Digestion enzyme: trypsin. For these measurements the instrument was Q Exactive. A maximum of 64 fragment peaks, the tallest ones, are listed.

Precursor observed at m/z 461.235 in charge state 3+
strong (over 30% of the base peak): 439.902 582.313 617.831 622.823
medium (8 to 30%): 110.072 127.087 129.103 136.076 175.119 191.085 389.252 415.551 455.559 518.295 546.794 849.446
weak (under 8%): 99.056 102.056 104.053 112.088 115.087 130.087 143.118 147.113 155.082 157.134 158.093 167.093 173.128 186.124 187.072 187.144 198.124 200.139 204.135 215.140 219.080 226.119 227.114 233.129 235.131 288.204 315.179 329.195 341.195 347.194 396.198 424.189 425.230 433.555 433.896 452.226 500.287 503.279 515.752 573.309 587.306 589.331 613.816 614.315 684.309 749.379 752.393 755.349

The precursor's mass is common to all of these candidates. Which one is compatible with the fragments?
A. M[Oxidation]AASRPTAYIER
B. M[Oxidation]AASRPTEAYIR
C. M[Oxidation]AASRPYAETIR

Candidate C.

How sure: 0.99
Peak identities: 439.902 = parent-CH4SO^3, 582.313 = y10^2, 617.831 = y11^2, 546.794 = y9^2, 191.085 = a2, 175.119 = y1, 849.446 = y7, 136.076 = immonium Y, 518.295 = y4, 389.252 = y3, 455.559 = parent-NH3^3, 589.331 = y5, 219.080 = b2, 102.056 = immonium E, 155.082 = b2-CH4SO, 187.144 = internal-TI-CO, 158.093 = y1-NH3, 425.230 = y7^2, 424.189 = b8-NH3^2, 503.279 = y8^2, 315.179 = internal-ASR, 573.309 = y10-H2O^2, 186.124 = y3-H2O^2, 752.393 = y6, 288.204 = y2, 500.287 = y4-H2O, 215.140 = internal-TI, 226.119 = b3-CH4SO, 104.053 = immonium M, 112.088 = immonium R-NH3, 341.195 = internal-SRP